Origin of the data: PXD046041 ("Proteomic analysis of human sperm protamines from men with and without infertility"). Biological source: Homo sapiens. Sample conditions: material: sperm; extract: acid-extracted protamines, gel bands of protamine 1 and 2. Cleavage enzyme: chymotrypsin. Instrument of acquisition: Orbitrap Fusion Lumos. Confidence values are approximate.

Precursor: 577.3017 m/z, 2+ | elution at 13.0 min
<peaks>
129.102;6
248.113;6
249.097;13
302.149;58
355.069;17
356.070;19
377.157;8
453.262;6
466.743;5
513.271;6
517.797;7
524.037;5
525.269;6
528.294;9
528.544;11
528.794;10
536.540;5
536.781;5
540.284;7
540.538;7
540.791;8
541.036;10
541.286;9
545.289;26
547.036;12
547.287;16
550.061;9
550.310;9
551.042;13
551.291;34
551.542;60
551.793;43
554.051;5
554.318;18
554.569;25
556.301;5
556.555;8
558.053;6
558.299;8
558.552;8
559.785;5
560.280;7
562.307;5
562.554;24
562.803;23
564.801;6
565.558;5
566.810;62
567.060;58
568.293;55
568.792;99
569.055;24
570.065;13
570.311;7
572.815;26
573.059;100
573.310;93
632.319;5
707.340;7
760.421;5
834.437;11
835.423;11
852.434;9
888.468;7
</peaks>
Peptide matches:
1. QHQKAMKPW	99%
Modified residues: none
Calculated monoisotopic mass: 1152.5862 Da
Precursor error: +2.3 ppm
Explained intensity: 24%
Bond coverage: 5 of 8
Species: Bos taurus
Precursor neutral mass: 1152.589 Da
Order taken from the database: A5-K7, P8-W9
Identified fragments:
568.792: precursor-NH3^2
302.149: y2
568.293: precursor-H2O^2
249.097: b2-NH3
835.423: b7-NH3
834.437: b7-H2O
377.157: b3-NH3
888.468: y7
707.340: b6-NH3
513.271: y8^2
248.113: b2-H2O
760.421: y6
466.743: b8-NH3^2
632.319: y5